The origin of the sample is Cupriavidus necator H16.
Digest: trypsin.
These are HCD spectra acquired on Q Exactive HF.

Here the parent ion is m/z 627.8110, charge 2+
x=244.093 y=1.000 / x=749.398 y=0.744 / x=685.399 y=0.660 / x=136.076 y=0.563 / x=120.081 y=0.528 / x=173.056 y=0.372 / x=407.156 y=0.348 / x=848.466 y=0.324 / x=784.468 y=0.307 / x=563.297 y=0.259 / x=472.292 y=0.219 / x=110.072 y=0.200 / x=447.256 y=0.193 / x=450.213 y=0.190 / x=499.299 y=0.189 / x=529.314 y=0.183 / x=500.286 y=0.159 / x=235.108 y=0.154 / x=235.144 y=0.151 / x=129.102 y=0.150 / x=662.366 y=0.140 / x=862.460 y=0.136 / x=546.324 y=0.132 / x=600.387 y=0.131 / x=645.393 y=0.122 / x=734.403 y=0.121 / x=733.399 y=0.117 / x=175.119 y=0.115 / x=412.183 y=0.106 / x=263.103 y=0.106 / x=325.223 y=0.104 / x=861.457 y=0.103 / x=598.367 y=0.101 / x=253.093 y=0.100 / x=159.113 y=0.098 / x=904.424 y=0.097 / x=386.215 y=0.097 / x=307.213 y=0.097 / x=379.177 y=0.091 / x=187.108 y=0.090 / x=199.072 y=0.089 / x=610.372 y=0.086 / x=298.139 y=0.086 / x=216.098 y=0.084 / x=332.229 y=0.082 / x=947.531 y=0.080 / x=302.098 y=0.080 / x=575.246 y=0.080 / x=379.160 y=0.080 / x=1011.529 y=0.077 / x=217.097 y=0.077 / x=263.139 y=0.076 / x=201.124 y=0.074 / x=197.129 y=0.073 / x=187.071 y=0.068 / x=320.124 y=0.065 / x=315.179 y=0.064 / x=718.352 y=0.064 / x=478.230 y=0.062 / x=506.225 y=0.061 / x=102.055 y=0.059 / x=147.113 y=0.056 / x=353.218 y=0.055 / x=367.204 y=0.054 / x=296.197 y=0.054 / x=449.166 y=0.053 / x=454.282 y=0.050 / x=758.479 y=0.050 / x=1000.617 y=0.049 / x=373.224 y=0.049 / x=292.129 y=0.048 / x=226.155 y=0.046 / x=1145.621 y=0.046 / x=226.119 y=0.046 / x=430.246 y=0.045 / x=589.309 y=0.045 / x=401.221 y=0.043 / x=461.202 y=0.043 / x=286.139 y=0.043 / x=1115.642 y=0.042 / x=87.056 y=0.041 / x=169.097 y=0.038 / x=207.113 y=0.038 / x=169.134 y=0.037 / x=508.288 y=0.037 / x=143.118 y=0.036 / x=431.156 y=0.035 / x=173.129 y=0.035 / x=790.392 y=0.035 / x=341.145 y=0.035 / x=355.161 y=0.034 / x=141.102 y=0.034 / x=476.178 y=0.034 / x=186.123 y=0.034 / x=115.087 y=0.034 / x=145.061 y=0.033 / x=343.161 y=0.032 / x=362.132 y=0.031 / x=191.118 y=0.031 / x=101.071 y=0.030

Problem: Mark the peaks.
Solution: {"136.076": "immonium Y", "145.061": "a2", "173.056": "b2", "175.119": "y1", "216.098": "a3", "244.093": "b3", "292.129": "internal-GAY", "315.179": "y3-CH4SO", "379.160": "a4", "379.177": "y3", "386.215": "y4-CH4SO", "407.156": "b4", "450.213": "y4", "478.230": "a5", "499.299": "y5-CH4SO", "506.225": "b5", "563.297": "y5", "575.246": "b6-H2O", "598.367": "y6-CH4SO", "662.366": "y6", "685.399": "y7-CH4SO", "749.398": "y7", "784.468": "y8-CH4SO", "848.466": "y8", "947.531": "y9-CH4SO", "1011.529": "y9"}

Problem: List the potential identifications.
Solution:
* DGAYVSVIAGM[Oxidation]R | 99%

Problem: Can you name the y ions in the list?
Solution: y1, y3, y4, y5, y6, y7, y8 and y9.

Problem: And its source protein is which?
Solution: Hydrogenase expression/formation protein HoxO (hoxO, P31910), residues 113 to 124.

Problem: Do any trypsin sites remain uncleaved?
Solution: There are none.

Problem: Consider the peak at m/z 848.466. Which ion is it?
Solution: That's y8 at m/z 848.466, in other words the last 8 residues (VSVIAGMR), charge 1+.